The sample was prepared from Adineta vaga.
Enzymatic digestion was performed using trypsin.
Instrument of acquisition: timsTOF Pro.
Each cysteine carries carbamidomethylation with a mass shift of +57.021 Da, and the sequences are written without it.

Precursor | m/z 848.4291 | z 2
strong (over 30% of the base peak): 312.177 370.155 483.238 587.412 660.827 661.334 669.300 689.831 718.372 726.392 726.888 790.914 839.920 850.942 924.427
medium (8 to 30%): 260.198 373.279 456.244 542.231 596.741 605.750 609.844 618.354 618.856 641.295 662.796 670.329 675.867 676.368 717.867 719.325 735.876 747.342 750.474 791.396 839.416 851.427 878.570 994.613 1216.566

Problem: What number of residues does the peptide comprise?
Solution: Its length is 14 residues.

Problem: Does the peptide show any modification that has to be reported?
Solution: Modifications to report: none.

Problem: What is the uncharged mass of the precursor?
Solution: 1694.844 Da, where the mass equals 2 times (m/z − 1.00728).

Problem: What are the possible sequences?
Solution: DETDNQDKYTLLIK
Match confidence: 99%

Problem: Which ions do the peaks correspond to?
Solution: y2 (260.198); y3 (373.279); y5 (587.412); y6 (750.474); y7 (878.570); y10++ (618.354); y11++ (675.867); y12++ (726.392); y13++ (790.914); b10++ (605.750); y10-NH3++ (609.844); b10-H2O++ (596.741); p-H2O++ (839.416); p-NH3++ (839.920); y10++ M+1 (618.856); y11++ M+1 (676.368); y12++ M+1 (726.888)

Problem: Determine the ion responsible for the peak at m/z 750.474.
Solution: The peak at m/z 750.474 comes from y6, that is, the last 6 residues (YTLLIK), charge 1+.

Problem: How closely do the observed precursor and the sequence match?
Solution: theoretical_mz=848.4254; error=+4.3 ppm.

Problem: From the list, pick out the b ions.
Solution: b10.

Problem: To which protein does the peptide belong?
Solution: Ig-like domain-containing protein (XAT740_LOCUS19647, A0A814QZZ7, Adineta ricciae), residues 3614 to 3627; the same sequence is also encoded elsewhere (other genes: 1).